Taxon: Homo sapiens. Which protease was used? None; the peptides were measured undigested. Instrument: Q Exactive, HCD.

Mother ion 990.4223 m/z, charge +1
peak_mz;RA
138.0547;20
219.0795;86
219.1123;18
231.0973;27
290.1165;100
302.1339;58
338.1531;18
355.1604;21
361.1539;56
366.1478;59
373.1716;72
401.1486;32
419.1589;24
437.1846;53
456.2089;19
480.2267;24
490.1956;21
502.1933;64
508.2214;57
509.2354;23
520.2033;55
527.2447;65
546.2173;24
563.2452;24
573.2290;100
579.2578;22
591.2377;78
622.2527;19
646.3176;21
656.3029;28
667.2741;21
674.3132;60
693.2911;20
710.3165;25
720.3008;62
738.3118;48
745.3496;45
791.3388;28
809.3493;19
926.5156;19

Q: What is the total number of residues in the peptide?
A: A total of 9 residues.

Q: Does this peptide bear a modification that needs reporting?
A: Modified: yes (oxidation on M5).

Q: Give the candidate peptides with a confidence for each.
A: TEAAM(+15.99)AFAY - 99%

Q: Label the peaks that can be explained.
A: 231.10: b2 | 290.12: internal AAM(+15.99) | 302.13: b3 | 355.16: b4-H2O | 361.15: internal AAM(+15.99)A | 366.15: internal M(+15.99)AF | 373.17: b4 | 419.16: internal EAAM(+15.99) | 437.18: internal AM(+15.99)AF | 456.21: b5-CH4SO | 502.19: b5-H2O | 520.20: b5 | 527.24: b6-CH4SO | 563.25: a6 | 573.23: b6-H2O | 591.24: b6 | 674.31: b7-CH4SO | 710.32: a7 | 720.30: b7-H2O | 738.31: b7 | 745.35: b8-CH4SO | 791.34: b8-H2O | 809.35: b8

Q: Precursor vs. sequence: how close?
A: Since the calculated m/z is 990.4237, the error works out to -1.4 ppm.

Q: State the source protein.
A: tRNA (34-2'-O)-methyltransferase regulator WDR6 (WDR6, Q9NNW5), residues 665 to 673.

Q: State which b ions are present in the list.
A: b2, b3, b4, b5, b6, b7 and b8.

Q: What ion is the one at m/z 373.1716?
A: Assignment for m/z 373.1716: b4, i.e. the first 4 residues (TEAA), charge 1+.